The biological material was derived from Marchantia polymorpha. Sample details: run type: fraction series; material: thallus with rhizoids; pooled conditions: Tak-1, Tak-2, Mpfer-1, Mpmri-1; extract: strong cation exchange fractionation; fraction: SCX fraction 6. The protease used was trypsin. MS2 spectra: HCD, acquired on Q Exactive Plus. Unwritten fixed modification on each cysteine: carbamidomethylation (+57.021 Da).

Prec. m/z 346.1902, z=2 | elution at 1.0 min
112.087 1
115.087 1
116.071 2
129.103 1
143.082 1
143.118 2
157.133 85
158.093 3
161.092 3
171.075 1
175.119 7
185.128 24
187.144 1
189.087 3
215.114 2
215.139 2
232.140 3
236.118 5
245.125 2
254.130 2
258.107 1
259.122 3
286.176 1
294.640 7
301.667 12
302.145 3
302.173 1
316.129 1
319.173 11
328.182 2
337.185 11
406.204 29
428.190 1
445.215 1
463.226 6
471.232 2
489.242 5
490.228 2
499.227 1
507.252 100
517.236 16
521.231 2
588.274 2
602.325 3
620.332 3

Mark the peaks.
175.12: y1 +R
232.14: y2 +G
319.17: y3 +S
406.20: y4 +S
507.25: y5 +T
254.13: y5^2
620.33: y6 +L
185.13: b2 +AL
286.18: b3 +T
158.09: y1-NH3
215.11: y2-NH3
302.15: y3-NH3
489.24: y5-H2O
490.23: y5-NH3
245.13: y5-H2O^2
602.33: y6-H2O
301.67: y6-H2O^2
157.13: a2
337.19: parent-H2O^2
161.09: internal TS-CO
171.08: internal TS-H2O
187.14: internal LT-CO
189.09: internal TS
215.14: internal LT
302.17: internal LTS
112.09: imm(R-NH3)

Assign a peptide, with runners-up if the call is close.
ALTSSGR [high, 99%]

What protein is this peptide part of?
Ubiquitin carboxyl-terminal hydrolase (Mp_3g16110, A0AAF6B1C1), residues 150 to 156 (shared; other genes: 2).

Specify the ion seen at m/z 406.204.
The peak at m/z 406.204 belongs to y4, i.e. the last 4 residues (SSGR), charge 1+.

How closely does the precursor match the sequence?
Computed m/z 346.1903, giving -0.3 ppm error.

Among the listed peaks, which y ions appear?
y1, y2, y3, y4, y5 and y6.